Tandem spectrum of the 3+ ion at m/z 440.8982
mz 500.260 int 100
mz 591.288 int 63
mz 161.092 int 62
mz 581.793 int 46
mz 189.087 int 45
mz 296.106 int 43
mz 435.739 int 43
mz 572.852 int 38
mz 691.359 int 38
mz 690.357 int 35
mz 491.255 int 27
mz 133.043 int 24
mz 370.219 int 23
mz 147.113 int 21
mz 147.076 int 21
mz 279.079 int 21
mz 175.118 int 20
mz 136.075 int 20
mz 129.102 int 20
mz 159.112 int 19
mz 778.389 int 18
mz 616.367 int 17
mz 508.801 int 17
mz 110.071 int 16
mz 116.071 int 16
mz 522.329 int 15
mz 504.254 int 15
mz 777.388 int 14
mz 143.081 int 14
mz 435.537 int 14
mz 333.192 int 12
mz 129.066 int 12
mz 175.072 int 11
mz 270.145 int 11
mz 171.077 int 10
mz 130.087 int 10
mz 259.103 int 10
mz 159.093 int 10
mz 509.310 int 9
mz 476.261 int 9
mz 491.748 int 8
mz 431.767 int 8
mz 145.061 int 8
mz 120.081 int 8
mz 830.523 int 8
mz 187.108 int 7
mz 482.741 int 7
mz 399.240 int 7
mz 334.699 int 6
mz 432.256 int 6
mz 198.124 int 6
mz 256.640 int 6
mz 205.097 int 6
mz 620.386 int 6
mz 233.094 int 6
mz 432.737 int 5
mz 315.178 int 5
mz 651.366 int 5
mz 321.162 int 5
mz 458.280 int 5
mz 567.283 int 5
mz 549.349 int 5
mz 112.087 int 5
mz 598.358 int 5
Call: RAFHEIYQTR (fairly high, 90%)
Modifications: none
Elemental formula: C59H89N19O16
Mass error: -0.5 ppm
Share of listed intensity explained: 8%
Cleavages seen: 4 of 9
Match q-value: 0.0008
Species: Mus musculus
Measured neutral mass: 1319.673 Da
Residues the ladder does not order: R1-H4, Y7-T9
Peak assignments: 175.118 -> y1 | 567.283 -> y4 | 256.640 -> b4^2+ | 321.162 -> b5^2+ | 110.071 -> imm H | 112.087 -> imm R-17 | 120.081 -> imm F | 136.075 -> imm Y
Probable co-eluting peptide: TSVSGNWK, 2+, precursor 439.72. Ions: 147.113 -> y1 | 189.087 -> b2 | 333.192 -> y2 | 504.254 -> y4 | 591.288 -> y5 | 690.357 -> y6 | 777.388 -> y7

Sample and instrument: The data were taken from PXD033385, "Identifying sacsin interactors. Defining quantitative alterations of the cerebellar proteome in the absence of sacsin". The study's record names Homo sapiens and Mus musculus. Mouse cerebellum lysed in 8 M urea, in-solution trypsin digestion, label-free nLC-ESI-MS/MS on Orbitrap Exploris 480; sacsin immunoprecipitation eluates from differentiated SH-SY5Y cells analysed on Q Exactive HF. Sample conditions: strain: C57BL/6; material: cerebellum; genotype: Sacs knockout; extract: whole tissue lysate (8 M urea); method: Orbitrap Exploris 480. Enzyme: trypsin. Fragmentation type: HCD.